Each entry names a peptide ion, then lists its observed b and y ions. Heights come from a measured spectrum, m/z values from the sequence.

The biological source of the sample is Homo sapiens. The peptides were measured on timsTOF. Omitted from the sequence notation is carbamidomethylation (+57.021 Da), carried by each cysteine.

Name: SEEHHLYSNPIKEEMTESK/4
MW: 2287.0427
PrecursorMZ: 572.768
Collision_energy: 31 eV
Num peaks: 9
217.0819 100 b2
492.2145 82 b8²⁺
549.2360 94 b9²⁺
595.2756 34 y5
620.2423 46 b5
696.8374 10 y12²⁺
724.3182 55 y6
733.3264 69 b6
981.4557 70 y8

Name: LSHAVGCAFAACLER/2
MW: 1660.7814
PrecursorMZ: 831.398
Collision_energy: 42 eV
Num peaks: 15
338.1823 50 b3
409.2194 100 b4
508.2878 29 b5
565.3093 25 b6
648.3134 18 y5
719.3505 61 y6
725.3399 16 b7
796.3770 20 b8
866.4189 25 y7
937.4560 20 y8
1014.4825 14 b10
1097.4867 6 y9
1154.5082 38 y10
1253.5765 19 y11
1324.6136 21 y12

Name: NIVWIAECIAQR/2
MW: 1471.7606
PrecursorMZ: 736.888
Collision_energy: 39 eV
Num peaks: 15
228.1343 41 b2
303.1775 44 y2
327.2027 100 b3
374.2146 34 y3
487.2987 41 y4
513.2820 68 b4
626.3661 65 b5
647.3293 31 y5
697.4032 82 b6
776.3719 63 y6
847.4091 99 y7
960.4931 26 y8
986.4764 12 b8
1146.5724 46 y9
1245.6409 24 y10

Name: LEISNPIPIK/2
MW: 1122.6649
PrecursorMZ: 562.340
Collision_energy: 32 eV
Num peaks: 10
243.1339 21 b2
357.2496 100 y3
443.2500 85 b4
470.3337 52 y4
567.3865 52 y5
654.3457 6 b6
767.4298 37 b7
768.4614 30 y7
881.5455 43 y8
1010.5881 76 y9

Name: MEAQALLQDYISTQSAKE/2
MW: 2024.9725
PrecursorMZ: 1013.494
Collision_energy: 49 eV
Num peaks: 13
261.0904 83 b2
332.1275 100 b3
347.1925 71 y3
434.2245 21 y4
531.2231 31 b5
644.3073 51 b6
663.3308 72 y6
750.3629 70 y7
863.4469 54 y8
1000.4768 39 b9
1026.5103 16 y9
1141.5371 64 y10
1382.6798 31 y12

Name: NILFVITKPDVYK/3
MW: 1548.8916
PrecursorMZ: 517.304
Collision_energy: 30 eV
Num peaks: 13
310.1761 57 y2
311.1658 38 y5²⁺
409.2445 39 y3
482.2791 71 y8²⁺
524.2715 43 y4
531.8134 83 y9²⁺
605.3475 63 y10²⁺
621.3243 100 y5
749.4192 43 y6
850.4669 48 y7
963.5510 32 y8
1062.6194 35 y9
1209.6877 7 y10

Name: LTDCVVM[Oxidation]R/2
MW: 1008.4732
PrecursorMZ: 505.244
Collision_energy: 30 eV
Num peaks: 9
322.1544 31 y2
330.1660 23 b3
421.2228 100 y3
490.1966 37 b4
520.2912 20 y4
589.2650 15 b5
680.3218 85 y5
795.3488 76 y6
896.3964 79 y7